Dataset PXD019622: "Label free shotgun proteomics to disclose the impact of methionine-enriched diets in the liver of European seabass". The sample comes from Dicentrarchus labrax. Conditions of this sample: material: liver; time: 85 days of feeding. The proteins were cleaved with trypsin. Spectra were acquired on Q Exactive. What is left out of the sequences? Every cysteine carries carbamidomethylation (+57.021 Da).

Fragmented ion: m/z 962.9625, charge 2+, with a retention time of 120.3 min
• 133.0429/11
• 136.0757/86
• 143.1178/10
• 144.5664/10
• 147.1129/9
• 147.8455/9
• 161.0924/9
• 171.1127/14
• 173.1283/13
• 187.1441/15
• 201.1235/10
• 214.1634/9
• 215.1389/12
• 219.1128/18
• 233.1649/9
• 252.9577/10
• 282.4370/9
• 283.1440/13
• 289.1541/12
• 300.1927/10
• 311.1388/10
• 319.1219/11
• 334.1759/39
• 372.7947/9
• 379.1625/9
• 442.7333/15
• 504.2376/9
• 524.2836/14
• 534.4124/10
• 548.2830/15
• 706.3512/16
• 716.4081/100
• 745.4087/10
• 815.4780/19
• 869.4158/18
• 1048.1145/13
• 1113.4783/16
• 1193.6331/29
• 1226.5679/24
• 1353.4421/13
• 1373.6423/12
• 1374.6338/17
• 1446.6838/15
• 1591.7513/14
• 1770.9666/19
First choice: GIYFAFLEDYGTHYTK, probability 0.99
Chemical formula: C93H125N19O26
Monoisotopic mass: 1923.9043 Da
Precursor mass error: +3.2 ppm
Share of listed intensity explained: 38%
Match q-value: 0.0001
Protein: Complement component C9 (A0A8C4F532)
Location: 385-400
Protein's organism: Dicentrarchus labrax
Order taken from the database: G1-I2, F4-A5, E8-D9, G11-T12, H13-T15
Peak labels: imm(Y) = 136.0757; a2 = 143.1178; y1 = 147.1129; b2 = 171.1127; b3 = 334.1759; y4 = 548.2830; y6 = 706.3512; y7 = 869.4158; y9 = 1113.4783; y10 = 1226.5679; y11 = 1373.6423; y11 isotope = 1374.6338; y13 = 1591.7513